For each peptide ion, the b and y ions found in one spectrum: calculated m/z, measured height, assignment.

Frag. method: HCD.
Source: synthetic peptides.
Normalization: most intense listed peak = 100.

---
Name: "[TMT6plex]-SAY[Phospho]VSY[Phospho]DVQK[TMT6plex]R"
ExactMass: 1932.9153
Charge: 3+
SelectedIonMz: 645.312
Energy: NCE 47
moz: [175.119, 266.692, 317.202, 330.721, 380.256, 388.239, 437.769, 532.377, 602.800, 631.269, 652.334, 660.435, 730.337, 759.504, 817.369, 874.531, 1175.426, 1204.593]
intensity: [100, 13, 52, 11, 90, 82, 9, 7, 8, 71, 4, 3, 23, 12, 10, 5, 6, 3]
annotation: ["y1", "y2^2", "b1", "y3^2", "y4^2", "b2", "y5^2", "y2", "y7^2", "b3", "y8^2", "y3", "b4", "y4", "b5", "y5", "b7", "y7"]

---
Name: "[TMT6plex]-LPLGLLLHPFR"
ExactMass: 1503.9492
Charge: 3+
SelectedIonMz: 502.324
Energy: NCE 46
moz: [175.119, 210.124, 278.653, 322.187, 343.254, 419.240, 440.307, 553.391, 556.299, 610.413, 669.383, 723.497, 782.467, 836.581, 952.573]
intensity: [39, 1, 5, 7, 100, 61, 8, 14, 19, 76, 15, 31, 6, 7, 3]
annotation: ["y1", "y3^2", "y4^2", "y2", "b1", "y3", "b2", "b3", "y4", "b4", "y5", "b5", "y6", "b6", "y8"]

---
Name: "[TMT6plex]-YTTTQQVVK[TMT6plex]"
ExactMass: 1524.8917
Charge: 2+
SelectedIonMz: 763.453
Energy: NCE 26
moz: [376.276, 393.234, 475.344, 494.281, 574.413, 595.329, 696.377, 702.471, 824.435, 830.530, 931.577, 952.494, 1032.625, 1051.562, 1133.673, 1150.631]
intensity: [100, 62, 64, 34, 31, 13, 13, 32, 31, 32, 38, 29, 41, 57, 69, 85]
annotation: ["y1", "b1", "y2", "b2", "y3", "b3", "b4", "y4", "b5", "y5", "y6", "b6", "y7", "b7", "y8", "b8"]

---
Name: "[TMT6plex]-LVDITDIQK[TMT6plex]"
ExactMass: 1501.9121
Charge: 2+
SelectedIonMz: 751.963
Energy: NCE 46
moz: [343.254, 376.276, 442.323, 504.334, 557.350, 617.418, 670.434, 732.445, 771.481, 833.493, 886.508, 946.577, 999.592]
intensity: [68, 27, 21, 17, 100, 13, 7, 4, 4, 4, 26, 2, 1]
annotation: ["b1", "y1", "b2", "y2", "b3", "y3", "b4", "y4", "b5", "y5", "b6", "y6", "b7"]

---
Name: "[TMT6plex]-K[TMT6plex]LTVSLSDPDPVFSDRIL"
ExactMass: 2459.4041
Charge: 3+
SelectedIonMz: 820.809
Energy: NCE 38
moz: [294.218, 350.760, 401.287, 450.818, 473.771, 494.334, 516.314, 550.876, 587.428, 594.392, 603.346, 651.905, 750.414, 757.945, 801.560, 806.472, 849.483, 856.006, 900.628, 946.536, 987.660, 1061.563, 1100.744, 1158.615, 1187.776, 1273.642, 1302.803, 1360.674, 1514.883]
intensity: [8, 12, 69, 30, 5, 61, 4, 21, 10, 15, 8, 89, 22, 29, 6, 1, 7, 2, 6, 100, 7, 4, 2, 27, 2, 1, 8, 3, 1]
annotation: ["b1^2", "b2^2", "y3", "b4^2", "y8^2", "b5^2", "y4", "b6^2", "b1", "b7^2", "y5", "b8^2", "y6", "b10^2", "b3", "b11^2", "y7", "b12^2", "b4", "y8", "b5", "y9", "b6", "y10", "b7", "y11", "b8", "y12", "b10"]

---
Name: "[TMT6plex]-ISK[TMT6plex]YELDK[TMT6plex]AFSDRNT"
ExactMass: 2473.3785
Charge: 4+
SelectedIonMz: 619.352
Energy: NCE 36
moz: [120.066, 234.108, 343.254, 390.210, 394.276, 430.286, 475.807, 505.237, 540.329, 555.678, 579.357, 584.320, 592.269, 596.871, 628.380, 641.833, 654.384, 657.390, 682.374, 695.733, 698.375, 711.384, 747.766, 762.896, 810.374, 844.428]
intensity: [7, 4, 28, 80, 24, 6, 11, 4, 43, 30, 41, 100, 6, 13, 28, 6, 87, 13, 4, 67, 11, 20, 4, 4, 6, 6]
annotation: ["y1", "y2", "b1", "y3", "b3^2", "b2", "b4^2", "y4", "b5^2", "b8^3", "b9^3", "y8^2", "y5", "b6^2", "b10^3", "y9^2", "b7^2", "b11^3", "y13^3", "b12^3", "y10^2", "y14^3", "b13^3", "y11^2", "y7", "y12^2"]

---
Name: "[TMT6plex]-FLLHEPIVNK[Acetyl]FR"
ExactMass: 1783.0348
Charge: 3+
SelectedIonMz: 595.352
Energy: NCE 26
moz: [175.119, 322.187, 370.736, 435.258, 458.274, 483.784, 490.323, 492.293, 522.795, 540.326, 591.325, 603.407, 606.336, 705.404, 731.935, 740.466, 818.488, 869.508, 915.541, 1044.584]
intensity: [2, 2, 50, 100, 62, 11, 4, 2, 1, 10, 5, 29, 13, 20, 2, 13, 5, 29, 70, 6]
annotation: ["y1", "y2", "b4^2", "b5^2", "y7^2", "b6^2", "b2", "y3", "y8^2", "b7^2", "y9^2", "b3", "y4", "y5", "b10^2", "b4", "y6", "b5", "y7", "y8"]